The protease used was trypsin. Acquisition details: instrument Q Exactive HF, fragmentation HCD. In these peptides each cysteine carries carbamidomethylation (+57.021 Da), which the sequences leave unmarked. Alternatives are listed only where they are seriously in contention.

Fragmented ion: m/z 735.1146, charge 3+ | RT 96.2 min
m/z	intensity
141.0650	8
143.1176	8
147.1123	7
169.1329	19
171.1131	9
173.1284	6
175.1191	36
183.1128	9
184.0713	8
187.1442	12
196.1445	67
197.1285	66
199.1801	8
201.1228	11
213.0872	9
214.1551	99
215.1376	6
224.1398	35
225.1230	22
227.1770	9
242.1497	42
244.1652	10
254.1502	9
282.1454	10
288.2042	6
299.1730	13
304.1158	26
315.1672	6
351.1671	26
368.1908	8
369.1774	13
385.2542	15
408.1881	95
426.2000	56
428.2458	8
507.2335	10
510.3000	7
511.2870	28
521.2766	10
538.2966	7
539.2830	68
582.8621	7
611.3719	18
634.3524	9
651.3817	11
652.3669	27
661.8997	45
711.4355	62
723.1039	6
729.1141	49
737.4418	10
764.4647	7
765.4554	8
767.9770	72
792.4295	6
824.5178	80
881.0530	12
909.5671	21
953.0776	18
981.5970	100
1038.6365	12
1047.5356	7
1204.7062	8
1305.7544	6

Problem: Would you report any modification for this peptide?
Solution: Negative.

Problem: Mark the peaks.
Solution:
175.1191  y1
288.2042  y2
385.2542  y3
582.8621  y10²⁺
611.3719  y11²⁺
661.8997  y12²⁺
711.4355  y13²⁺
767.9770  y14²⁺
824.5178  y15²⁺
881.0530  y16²⁺
909.5671  y17²⁺
953.0776  y18²⁺
981.5970  y19²⁺
242.1497  b2
299.1730  b3
737.4418  y6-NH3
1204.7062  y11-NH3
1305.7544  y12-NH3
224.1398  b2-H2O
225.1230  b2-NH3
282.1454  b3-NH3
368.1908  b4-H2O
369.1774  b4-NH3
426.2000  b5-NH3
538.2966  b6-H2O
539.2830  b6-NH3
651.3817  b7-H2O
652.3669  b7-NH3
764.4647  b8-H2O
765.4554  b8-NH3
214.1551  a2
729.1141  precursor-H2O³⁺
143.1176  int. LG-CO
169.1329  int. VP-CO
171.1131  int. LG
173.1284  int. VT-CO
183.1128  int. VT-H2O
197.1285  int. VP
199.1801  int. LL-CO
201.1228  int. VT
227.1770  int. LL
315.1672  int. SLN

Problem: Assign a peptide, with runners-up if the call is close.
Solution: QLGSGLLLVTGPLSLNRVPLR
Probability: 99%

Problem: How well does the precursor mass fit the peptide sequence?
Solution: The expected m/z is 735.1144, making the error +0.3 ppm.

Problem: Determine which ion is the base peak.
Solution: Assignment for m/z 981.5970: y19²⁺, i.e. the last 19 residues (GSGLLLVTGPLSLNRVPLR), charge 2+.